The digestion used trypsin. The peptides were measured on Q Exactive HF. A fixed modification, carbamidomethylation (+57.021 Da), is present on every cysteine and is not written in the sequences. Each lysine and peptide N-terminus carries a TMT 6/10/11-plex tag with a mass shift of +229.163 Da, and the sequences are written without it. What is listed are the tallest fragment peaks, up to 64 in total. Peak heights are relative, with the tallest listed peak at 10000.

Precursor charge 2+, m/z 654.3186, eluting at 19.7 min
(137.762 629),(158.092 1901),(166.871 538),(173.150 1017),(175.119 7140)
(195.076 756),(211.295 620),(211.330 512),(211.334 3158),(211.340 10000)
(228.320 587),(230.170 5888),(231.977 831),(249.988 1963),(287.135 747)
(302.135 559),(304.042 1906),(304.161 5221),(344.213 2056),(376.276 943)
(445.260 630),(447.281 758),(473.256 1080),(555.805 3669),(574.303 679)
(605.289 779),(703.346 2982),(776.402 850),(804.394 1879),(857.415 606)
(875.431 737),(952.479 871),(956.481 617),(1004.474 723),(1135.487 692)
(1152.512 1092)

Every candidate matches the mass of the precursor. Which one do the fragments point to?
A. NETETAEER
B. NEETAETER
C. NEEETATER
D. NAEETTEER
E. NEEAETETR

Selected: A, NETETAEER. Matched b and y ions by option: 10 for A, 7 for B, 5 for C, 5 for D and 3 for E.

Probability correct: 0.99
Interpreted peaks:
175.119: y1
304.161: y2
605.289: y5
344.213: b1
473.256: b2
574.303: b3
703.346: b4
804.394: b5
875.431: b6
1004.474: b7
158.092: y1-NH3
287.135: y2-NH3
857.415: b6-H2O
445.260: a2
776.402: a5
302.135: int ETA
230.170: intact tag